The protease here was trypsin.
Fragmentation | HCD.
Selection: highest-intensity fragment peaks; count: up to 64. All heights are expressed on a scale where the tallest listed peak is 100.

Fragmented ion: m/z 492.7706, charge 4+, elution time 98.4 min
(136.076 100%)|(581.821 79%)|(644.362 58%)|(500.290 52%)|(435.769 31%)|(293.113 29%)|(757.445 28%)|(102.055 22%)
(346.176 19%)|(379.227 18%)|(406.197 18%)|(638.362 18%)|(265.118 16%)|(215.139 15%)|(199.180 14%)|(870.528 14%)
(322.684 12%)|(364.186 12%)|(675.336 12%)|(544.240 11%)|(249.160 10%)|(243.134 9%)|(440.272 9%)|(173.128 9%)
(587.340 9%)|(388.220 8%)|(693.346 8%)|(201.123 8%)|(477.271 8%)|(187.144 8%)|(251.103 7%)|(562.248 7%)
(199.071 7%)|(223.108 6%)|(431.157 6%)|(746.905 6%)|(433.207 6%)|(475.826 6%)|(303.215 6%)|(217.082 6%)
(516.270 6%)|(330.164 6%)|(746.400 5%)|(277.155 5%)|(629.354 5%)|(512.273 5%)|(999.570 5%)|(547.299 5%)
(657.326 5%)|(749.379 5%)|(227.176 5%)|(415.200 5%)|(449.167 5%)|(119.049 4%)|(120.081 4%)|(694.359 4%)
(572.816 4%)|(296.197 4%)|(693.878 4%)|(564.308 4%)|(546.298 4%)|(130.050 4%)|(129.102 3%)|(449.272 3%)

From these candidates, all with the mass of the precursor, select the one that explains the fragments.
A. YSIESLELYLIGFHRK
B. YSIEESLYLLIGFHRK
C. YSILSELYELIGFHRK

Chosen: C (YSILSELYELIGFHRK).

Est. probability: 0.99
Annotation:
| m/z | ion |
|---|---|
| 102.055 | imm. E |
| 120.081 | imm. F |
| 129.102 | y1-H2O+ |
| 136.076 | imm. Y |
| 173.128 | int(SI-CO) |
| 199.071 | int(SE-H2O) |
| 199.180 | int(IL-CO) |
| 201.123 | int(SI) |
| 215.139 | int(EL-CO) |
| 217.082 | int(SE) |
| 223.108 | a2+ |
| 227.176 | int(IL) |
| 243.134 | int(EL) |
| 249.160 | int(LY-CO) |
| 251.103 | b2+ |
| 265.118 | int(YE-CO) |
| 277.155 | int(LY) |
| 293.113 | int(YE) |
| 303.215 | y2+ |
| 322.684 | y5++ |
| 330.164 | int(LSE) |
| 346.176 | b3-H2O+ |
| 364.186 | b3+ |
| 379.227 | y6++ |
| 388.220 | y9+++ |
| 406.197 | int(ELY) |
| 435.769 | y7++ |
| 440.272 | y3+ |
| 449.272 | a4+ |
| 477.271 | b4+ |
| 500.290 | y8++ |
| 564.308 | b5+ |
| 572.816 | y9-H2O++ |
| 581.821 | y9++ |
| 587.340 | y4+ |
| 629.354 | y10-H2O++ |
| 638.362 | y10++ |
| 644.362 | y5+ |
| 675.336 | b6-H2O+ |
| 693.346 | b6+ |
| 693.878 | y11-H2O++ |
| 746.400 | y12++ |
| 746.905 | y12++ M+1 |
| 757.445 | y6+ |
| 870.528 | y7+ |
| 999.570 | y8+ |